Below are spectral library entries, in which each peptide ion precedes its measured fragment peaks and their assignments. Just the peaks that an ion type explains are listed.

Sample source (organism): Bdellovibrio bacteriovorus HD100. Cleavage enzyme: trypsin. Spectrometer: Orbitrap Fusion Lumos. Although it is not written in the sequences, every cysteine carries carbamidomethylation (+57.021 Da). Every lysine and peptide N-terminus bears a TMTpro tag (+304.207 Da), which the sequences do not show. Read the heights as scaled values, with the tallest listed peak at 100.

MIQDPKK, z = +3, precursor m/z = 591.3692
305.214  22 tag ion | 408.260  10 a(1) | 436.255  34 b(1) | 451.320  46 y(1) | 490.841  100 y(3)++ | 549.339  16 b(2) | 612.382  7 y(5)++ | 668.930  6 y(6)++
677.395  11 b(3) | 792.423  93 b(4) | 980.674  16 y(3)
Confidence: 0.95

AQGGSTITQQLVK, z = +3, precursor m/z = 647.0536
215.139  3 internal TI | 230.113  15 internal TQ | 257.124  6 internal QQ | 305.214  6 tag ion | 358.171  12 internal TQQ | 376.251  13 b(1) | 451.320  94 y(1) | 504.310  15 b(2)
550.388  100 y(2) | 561.331  7 b(3) | 618.352  25 b(4) | 663.472  44 y(3) | 687.373  11 b(5)-H2O | 705.384  26 b(5) | 773.520  3 y(4)-H2O | 774.504  10 y(4)-NH3
778.435  6 a(6) | 788.421  38 b(6)-H2O | 791.530  14 y(4) | 806.432  68 b(6) | 891.521  6 a(7) | 901.502  10 b(7)-H2O | 902.561  3 y(5)-NH3 | 919.510  34 b(7)
1002.548  7 b(8)-H2O | 1130.613  3 b(9)-H2O | 1148.624  6 b(9)
Confidence: 0.99